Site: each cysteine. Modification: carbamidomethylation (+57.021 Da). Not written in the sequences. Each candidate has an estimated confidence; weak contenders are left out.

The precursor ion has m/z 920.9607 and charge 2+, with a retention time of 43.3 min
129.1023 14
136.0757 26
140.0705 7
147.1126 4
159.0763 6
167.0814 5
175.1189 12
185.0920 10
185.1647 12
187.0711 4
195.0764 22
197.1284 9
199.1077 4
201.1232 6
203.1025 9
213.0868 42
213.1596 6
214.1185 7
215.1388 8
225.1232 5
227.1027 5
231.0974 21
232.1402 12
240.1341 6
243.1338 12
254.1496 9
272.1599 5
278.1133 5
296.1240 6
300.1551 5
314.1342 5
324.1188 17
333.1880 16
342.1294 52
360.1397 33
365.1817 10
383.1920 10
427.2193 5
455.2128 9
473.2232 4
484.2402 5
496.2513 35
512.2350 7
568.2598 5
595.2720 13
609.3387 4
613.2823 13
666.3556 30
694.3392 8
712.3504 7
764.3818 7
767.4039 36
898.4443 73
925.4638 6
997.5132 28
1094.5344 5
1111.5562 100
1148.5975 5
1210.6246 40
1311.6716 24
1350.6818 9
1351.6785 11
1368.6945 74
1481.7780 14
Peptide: ETELGTVNVMTGIYTGR (99%)
PTMs: none; Chemical formula: C78H129N21O28S; Precursor mass error: +1.7 ppm; Intensity explained: 80%; Bonds covered: 15 of 16; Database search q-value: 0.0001; Taxon: Roseburia intestinalis; Observed mass: 1839.907 Da
Identified fragments: imm(Y) (136.08), int(GT) (159.08), y_1 (175.12), int(TV) (201.12), a_2 (203.10), b_2-H2O (213.09), int(VN) (214.12), int(EL-CO) (215.14), int(EL-H2O) (225.12), b_2 (231.10), y_2 (232.14), int(EL) (243.13), int(LGT-H2O) (254.15), int(LGT) (272.16), int(ELG) (300.16), y_3 (333.19), b_3-H2O (342.13), b_3 (360.14), b_4-H2O (455.21), b_4 (473.22), y_4 (496.25), b_5-H2O (512.24), y_5 (609.34), b_6-H2O (613.28), y_6 (666.36), b_7-H2O (712.35), y_7 (767.40), y_8 (898.44), b_9-H2O (925.46), y_9 (997.51), y_10-NH3 (1094.53), y_10 (1111.56), y_11 (1210.62), y_12 (1311.67), y_13-H2O (1350.68), y_13-NH3 (1351.68), y_13 (1368.69), y_14 (1481.78)

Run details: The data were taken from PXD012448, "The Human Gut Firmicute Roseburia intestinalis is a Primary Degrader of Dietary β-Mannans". The sample under study is from Roseburia intestinalis L1-82. The protease used was trypsin. Precursors were fragmented using HCD; instrument: Q Exactive.